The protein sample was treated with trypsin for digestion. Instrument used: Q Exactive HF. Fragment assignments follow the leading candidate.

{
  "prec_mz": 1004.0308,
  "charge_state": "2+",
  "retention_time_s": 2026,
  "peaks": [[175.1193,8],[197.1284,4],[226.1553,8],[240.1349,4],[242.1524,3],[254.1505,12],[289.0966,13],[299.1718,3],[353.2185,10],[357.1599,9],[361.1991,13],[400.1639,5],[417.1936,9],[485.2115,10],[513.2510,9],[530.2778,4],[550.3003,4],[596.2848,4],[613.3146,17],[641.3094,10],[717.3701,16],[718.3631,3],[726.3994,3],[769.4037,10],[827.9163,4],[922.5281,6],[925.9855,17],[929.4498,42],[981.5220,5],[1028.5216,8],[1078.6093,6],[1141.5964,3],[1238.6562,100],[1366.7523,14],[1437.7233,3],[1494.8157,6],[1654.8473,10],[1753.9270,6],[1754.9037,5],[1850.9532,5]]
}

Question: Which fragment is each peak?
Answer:
175.1193: y1 +R
361.1991: y2 +W
717.3701: y5 +QVE
929.4498: y7 +PD
1028.5216: y8 +V
1141.5964: y9 +L
1238.6562: y10 +P
1366.7523: y11 +K
1494.8157: y12 +Q
1654.8473: y13 +C(cam)
827.9163: y13++
1850.9532: y15 +PV
925.9855: y15++
254.1505: b2 +(cam)-VP
353.2185: b3 +V
513.2510: b4 +C(cam)
641.3094: b5 +Q
769.4037: b6 +K
1078.6093: b9 +PLV
226.1553: a2
613.3146: a5
197.1284: int(PV)
289.0966: int(C(cam)Q)
357.1599: int(PVC(cam))
417.1936: int(C(cam)QK)

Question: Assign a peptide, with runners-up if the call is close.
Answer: (cam)-VPVC(cam)QKPLVPDQVEWR (fairly confident, 85%)

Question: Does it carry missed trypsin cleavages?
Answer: Missed cleavages: none.

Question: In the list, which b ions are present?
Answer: b2, b3, b4, b5, b6 and b9.

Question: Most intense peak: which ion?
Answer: For m/z 1238.6562, the assignment is y10: the last 10 residues (PLVPDQVEWR), charge 1+.